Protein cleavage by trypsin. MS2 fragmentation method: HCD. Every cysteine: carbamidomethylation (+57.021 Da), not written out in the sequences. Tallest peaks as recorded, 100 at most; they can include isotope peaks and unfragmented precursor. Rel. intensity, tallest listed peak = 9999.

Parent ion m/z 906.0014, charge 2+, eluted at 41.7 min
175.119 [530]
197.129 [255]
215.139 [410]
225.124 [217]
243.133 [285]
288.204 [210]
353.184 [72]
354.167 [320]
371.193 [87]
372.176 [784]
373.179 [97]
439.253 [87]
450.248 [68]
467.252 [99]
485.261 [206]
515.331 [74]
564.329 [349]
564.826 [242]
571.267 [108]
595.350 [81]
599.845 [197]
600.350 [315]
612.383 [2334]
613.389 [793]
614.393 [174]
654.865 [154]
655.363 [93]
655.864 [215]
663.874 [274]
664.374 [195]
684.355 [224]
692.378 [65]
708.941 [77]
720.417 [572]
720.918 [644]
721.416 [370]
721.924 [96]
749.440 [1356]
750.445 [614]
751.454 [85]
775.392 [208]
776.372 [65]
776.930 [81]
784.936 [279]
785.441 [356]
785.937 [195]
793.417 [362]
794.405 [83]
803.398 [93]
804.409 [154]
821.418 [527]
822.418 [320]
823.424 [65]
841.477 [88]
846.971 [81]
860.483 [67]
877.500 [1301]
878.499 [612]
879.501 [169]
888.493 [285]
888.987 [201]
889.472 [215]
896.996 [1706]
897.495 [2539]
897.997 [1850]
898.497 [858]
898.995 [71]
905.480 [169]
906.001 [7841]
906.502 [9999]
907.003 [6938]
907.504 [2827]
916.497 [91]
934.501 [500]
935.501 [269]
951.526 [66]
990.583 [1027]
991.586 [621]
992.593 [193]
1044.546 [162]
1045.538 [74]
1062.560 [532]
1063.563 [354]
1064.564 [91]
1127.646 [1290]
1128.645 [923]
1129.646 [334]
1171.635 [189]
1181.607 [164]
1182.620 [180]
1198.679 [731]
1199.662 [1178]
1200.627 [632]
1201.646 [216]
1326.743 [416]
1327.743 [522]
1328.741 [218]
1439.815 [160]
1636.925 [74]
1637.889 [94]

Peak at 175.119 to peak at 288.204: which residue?
Gap: 113.085 | Match: leucine or isoleucine (L/I) | Residue mass: 113.084

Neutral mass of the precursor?
1809.988 Da, obtained as 2 × (m/z − 1.00728).

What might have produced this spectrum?
1. EIEIQAHLQHPNILR (almost certain, 99%)

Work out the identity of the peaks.
y1 175.119, a2 215.139, b2-H2O 225.124, b2 243.133, y2 288.204, int(EIQ-H2O) 353.184, b3-H2O 354.167, int(EIQ) 371.193, b3 372.176, b3 iso1 373.179, y7++ 439.253, int(IQAH) 450.248, b4-H2O 467.252, b4 485.261, y4 515.331, y9++ 564.329, y9++ iso1 564.826, y5-NH3 595.350, y10++ 599.845, y5 612.383, y5 iso1 613.389, y5 iso2 614.393, y11++ 663.874, y11++ iso1 664.374, b6 684.355, y12++ 720.417, y12++ iso1 720.918, y12++ iso2 721.416, y12++ iso3 721.924, y6 749.440, y6 iso1 750.445, y6 iso2 751.454, y13++ 784.936, y13++ iso1 785.441, y13++ iso2 785.937, a7 793.417, b7-H2O 803.398, b7 821.418, b7 iso1 822.418, b7 iso2 823.424, y14++ 841.477, y7-NH3 860.483, y7 877.500, y7 iso1 878.499, y7 iso2 879.501, precursor-H2O++ 896.996, precursor-NH3++ 897.495, precursor-NH3++ iso1 897.997, precursor-NH3++ iso2 898.497, precursor-NH3++ iso3 898.995, precursor++ 906.001, a8 906.502, a8 iso1 907.504, b8-H2O 916.497, b8 934.501, b8 iso1 935.501, y8 990.583, y8 iso1 991.586, y8 iso2 992.593, b9-H2O 1044.546, b9 1062.560, b9 iso1 1063.563, b9 iso2 1064.564, y9 1127.646, y9 iso1 1128.645, y9 iso2 1129.646, b10-H2O 1181.607, b10-H2O iso1 1182.620, y10 1198.679, y11 1326.743, y11 iso1 1327.743, y11 iso2 1328.741, y12 1439.815

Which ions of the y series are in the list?
y1, y2, y4, y5, y6, y7, y8, y9, y10, y11, y12, y13 and y14.

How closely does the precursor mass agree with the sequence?
By calculation the m/z is 905.9998, which means an error of +1.8 ppm.

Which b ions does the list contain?
b2, b3, b4, b6, b7, b8 and b9.